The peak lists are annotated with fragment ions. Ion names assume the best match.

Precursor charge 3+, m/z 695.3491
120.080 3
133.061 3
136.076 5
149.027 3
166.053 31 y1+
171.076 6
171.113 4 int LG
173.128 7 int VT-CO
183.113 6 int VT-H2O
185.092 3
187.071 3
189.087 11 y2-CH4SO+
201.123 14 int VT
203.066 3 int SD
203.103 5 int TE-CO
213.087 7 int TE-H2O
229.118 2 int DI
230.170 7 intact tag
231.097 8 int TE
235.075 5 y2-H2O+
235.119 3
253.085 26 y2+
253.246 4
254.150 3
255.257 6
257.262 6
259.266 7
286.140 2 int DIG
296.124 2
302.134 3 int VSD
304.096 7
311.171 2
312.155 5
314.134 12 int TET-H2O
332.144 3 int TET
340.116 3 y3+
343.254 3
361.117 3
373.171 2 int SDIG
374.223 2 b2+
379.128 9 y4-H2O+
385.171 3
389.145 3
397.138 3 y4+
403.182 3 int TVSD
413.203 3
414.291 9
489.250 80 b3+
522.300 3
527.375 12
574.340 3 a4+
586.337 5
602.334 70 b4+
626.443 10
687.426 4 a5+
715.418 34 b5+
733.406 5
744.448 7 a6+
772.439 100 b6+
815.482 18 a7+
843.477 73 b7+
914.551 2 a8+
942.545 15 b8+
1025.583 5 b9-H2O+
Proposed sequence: (tmt)-GSDILGAVTETVSDIGSSM(ox) - 99%
Modifications: a TMT 6/10/11-plex tag on the N-terminus and oxidation on M19
Formula: C83[13C]4H147N20[15N]O35S
Precursor error: +2.9 ppm
Cleavages seen: 11 of 18
Measured neutral mass: 2083.025 Da

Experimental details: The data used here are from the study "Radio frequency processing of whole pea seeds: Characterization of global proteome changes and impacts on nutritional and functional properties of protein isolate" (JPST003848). The biological source of the sample is Lathyrus oleraceus subsp. oleraceus. Sample conditions: material: seed protein isolate. Proteins were proteolysed with trypsin. Measurements were performed with Q Exactive as the instrument.